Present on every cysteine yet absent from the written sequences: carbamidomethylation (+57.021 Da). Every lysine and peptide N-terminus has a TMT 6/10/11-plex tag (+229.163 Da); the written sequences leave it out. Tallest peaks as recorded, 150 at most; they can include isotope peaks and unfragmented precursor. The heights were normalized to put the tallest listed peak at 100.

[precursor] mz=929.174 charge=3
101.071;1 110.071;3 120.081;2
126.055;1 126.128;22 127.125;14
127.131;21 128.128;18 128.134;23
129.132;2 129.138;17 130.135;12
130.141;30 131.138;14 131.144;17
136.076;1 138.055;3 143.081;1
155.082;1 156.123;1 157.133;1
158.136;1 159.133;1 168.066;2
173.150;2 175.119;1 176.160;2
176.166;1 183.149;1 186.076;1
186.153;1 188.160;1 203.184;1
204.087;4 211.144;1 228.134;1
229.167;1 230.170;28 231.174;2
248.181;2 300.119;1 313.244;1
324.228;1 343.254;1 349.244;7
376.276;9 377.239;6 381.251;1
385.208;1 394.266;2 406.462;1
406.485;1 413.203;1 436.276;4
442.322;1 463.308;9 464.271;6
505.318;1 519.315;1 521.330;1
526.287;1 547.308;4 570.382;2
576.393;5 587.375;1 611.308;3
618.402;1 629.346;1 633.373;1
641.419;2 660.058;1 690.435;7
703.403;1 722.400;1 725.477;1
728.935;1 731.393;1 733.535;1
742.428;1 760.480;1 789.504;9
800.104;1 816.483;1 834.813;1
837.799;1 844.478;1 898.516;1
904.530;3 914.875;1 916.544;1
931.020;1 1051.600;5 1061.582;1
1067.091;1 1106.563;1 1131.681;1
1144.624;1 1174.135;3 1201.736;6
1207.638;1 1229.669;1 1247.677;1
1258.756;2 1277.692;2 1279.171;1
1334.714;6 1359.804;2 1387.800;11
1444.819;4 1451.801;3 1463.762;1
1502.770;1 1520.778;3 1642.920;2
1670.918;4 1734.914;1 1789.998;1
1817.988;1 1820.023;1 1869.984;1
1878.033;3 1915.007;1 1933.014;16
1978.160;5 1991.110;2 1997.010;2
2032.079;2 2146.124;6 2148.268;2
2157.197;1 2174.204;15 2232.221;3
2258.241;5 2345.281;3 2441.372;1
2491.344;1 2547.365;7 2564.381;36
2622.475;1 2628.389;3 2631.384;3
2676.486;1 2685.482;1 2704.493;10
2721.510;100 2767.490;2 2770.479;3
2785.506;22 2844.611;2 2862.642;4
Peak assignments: 120.081 [imm. F]; 126.128 [reporter ion]; 127.125 [reporter ion]; 127.131 [reporter ion]; 128.128 [reporter ion]; 128.134 [reporter ion]; 129.132 [reporter ion]; 129.138 [reporter ion]; 130.135 [reporter ion]; 130.141 [reporter ion]; 131.138 [reporter ion]; 131.144 [reporter ion]; 230.170 [whole tag]; 231.174 [whole tag M+1]; 349.244 [a(1)]; 376.276 [y(1)]; 377.239 [b(1)]; 436.276 [a(2)]; 463.308 [y(2)]; 464.271 [b(2)]; 547.308 [b(3)-CH4SO]; 576.393 [y(3)]; 611.308 [b(3)]; 633.373 [b(7)^2+]; 690.435 [y(4)]; 731.393 [b(5)-CH4SO]; 789.504 [y(5)]; 844.478 [b(6)-CH4SO]; 904.530 [y(6)]; 1051.600 [y(7)]; 1201.736 [b(7)-CH4SO]; 1258.756 [b(8)-CH4SO]; 1277.692 [y(9)]; 1334.714 [y(10)]; 1387.800 [b(9)-CH4SO]; 1444.819 [b(10)-CH4SO]; 1451.801 [b(9)]; 1463.762 [y(11)]; 1502.770 [y(12)-H2O]; 1520.778 [y(12)]; 1670.918 [b(12)-CH4SO]; 1734.914 [b(12)]; 1817.988 [b(13)-CH4SO]; 1878.033 [y(13)]; 1933.014 [b(14)-CH4SO]; 1991.110 [y(14)]; 1997.010 [b(14)]; 2032.079 [b(15)-CH4SO]; 2146.124 [b(16)-CH4SO]; 2157.197 [y(16)-H2O]; 2258.241 [y(17)-CH4SO]; 2345.281 [y(18)-CH4SO]; 2785.506 [precursor]
Sequence: FSM[Oxidation]PSLKGEGPEFDVNLSK [99%]
PTMs: oxidation on M3 | Formula: C117[13C]12H204N25[15N]3O37S | Calculated mass: 2784.4977 Da | Intensity explained: 59% | Bond coverage: 16 of 18 | Organism: Homo sapiens | Neutral mass: 2784.500 Da | Order not shown by the fragments: P4-S5, P11-E12

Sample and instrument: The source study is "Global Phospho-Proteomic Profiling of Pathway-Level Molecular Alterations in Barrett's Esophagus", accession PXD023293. Material from Homo sapiens was analysed. Sample conditions: material: esophageal biopsy; multiplexed: Barrett's esophagus, paired adjacent normal and non-Barrett's control biopsies. Proteins were subjected to digestion with trypsin. Run on Q Exactive HF-X. Note that fragments of known charge are reported as if singly charged.